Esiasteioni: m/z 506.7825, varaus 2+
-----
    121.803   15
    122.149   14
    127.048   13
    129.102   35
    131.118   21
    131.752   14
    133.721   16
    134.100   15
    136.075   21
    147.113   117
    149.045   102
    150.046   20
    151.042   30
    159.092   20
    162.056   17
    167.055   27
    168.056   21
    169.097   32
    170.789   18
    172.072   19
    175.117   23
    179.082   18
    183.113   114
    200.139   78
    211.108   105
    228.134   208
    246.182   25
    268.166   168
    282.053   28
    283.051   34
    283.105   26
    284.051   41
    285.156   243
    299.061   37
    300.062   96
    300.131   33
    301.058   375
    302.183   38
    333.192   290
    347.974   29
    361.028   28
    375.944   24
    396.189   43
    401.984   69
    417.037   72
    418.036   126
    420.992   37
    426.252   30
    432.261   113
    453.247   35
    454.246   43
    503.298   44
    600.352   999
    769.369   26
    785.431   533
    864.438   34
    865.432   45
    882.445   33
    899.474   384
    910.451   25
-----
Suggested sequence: LNGQPAVWK (prob. 99%)
Chemical formula: C47H73N13O12; Theoretical neutral mass: 1011.5502 Da; Matched intensity: 66%; Backbone bonds with an ion: 8 of 8; Source protein: Anamorsin homolog (LOC113501202, A0A7E5WCE2); Position in protein: 134-142; Order not shown by the fragments: none
Fragment assignments: 147.113 = y1 | 333.192 = y2 | 432.261 = y3 | 503.298 = y4 | 600.352 = y5 | 785.431 = y7 | 899.474 = y8 | 228.134 = b2 | 285.156 = b3 | 129.102 = y1-H2O | 882.445 = y8-NH3 | 211.108 = b2-NH3 | 396.189 = b4-NH3 | 200.139 = a2 | 169.097 = internal PA | 172.072 = internal NG | 268.166 = internal PAV | 300.131 = internal NGQ | 454.246 = internal PAVW | 159.092 = W immonium

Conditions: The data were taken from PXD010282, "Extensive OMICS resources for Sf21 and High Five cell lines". The study covers Spodoptera frugiperda and Trichoplusia ni. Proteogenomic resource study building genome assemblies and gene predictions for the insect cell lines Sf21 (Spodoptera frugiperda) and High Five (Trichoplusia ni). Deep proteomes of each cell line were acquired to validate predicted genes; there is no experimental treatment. Conditions of this sample: strain: High Five; material: cells; extract: tryptic peptides, high pH reversed-phase prefractionated; method: MaxQuant Andromeda peak list, HCD FTMS. Digestion protease: trypsin. Multiply charged fragments may be listed at their singly charged m/z, since the data were charge-deconvoluted.